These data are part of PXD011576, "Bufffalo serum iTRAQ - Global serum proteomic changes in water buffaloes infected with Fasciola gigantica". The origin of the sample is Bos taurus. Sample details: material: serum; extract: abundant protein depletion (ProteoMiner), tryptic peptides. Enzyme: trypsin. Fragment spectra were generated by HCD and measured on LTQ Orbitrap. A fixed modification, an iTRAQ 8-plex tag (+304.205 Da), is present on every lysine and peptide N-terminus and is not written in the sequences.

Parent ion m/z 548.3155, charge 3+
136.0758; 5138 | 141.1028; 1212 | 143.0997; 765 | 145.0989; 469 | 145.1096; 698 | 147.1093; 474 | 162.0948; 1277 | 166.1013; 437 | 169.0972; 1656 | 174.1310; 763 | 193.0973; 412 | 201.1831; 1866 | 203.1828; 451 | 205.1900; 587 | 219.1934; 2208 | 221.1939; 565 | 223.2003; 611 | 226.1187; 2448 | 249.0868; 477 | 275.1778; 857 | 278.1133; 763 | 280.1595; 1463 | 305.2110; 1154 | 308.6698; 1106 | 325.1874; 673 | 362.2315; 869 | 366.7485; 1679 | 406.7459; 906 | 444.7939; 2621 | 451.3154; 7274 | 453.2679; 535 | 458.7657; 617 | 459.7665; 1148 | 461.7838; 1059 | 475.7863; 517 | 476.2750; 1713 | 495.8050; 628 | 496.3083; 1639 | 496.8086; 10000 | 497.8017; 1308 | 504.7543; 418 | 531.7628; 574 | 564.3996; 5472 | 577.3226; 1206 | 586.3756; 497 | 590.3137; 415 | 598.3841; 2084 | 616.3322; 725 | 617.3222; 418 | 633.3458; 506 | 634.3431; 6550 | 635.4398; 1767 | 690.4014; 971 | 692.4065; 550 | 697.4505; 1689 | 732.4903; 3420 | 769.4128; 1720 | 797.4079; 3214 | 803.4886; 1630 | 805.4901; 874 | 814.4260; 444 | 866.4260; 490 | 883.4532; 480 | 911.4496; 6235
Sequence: GNTGYNPALK (prob. 99%)
Modifications: only the fixed ones
Mass error: -3.2 ppm
Bonds covered: 9 of 9
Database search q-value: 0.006
Protein match: Ig heavy chain variable region (A0A6B9SDZ9)
Location: 55-64
Precursor neutral mass: 1641.925 Da
Labelled peaks: 451.3154 -> y1, 634.3431 -> b4, 911.4496 -> b6, 564.3996 -> y2, 136.0758 -> imm(Y), 732.4903 -> y4, 797.4079 -> b5, 635.4398 -> y3, 769.4128 -> a5, 476.2750 -> b2, 366.7485 -> y4++, 169.0972 -> internal-PA, 141.1028 -> internal-PA-CO, 577.3226 -> b3, 305.2110 -> cleaved tag, 362.2315 -> b1, 278.1133 -> internal-YN, 616.3322 -> b4-H2O, 883.4532 -> a6, 617.3222 -> b4-NH3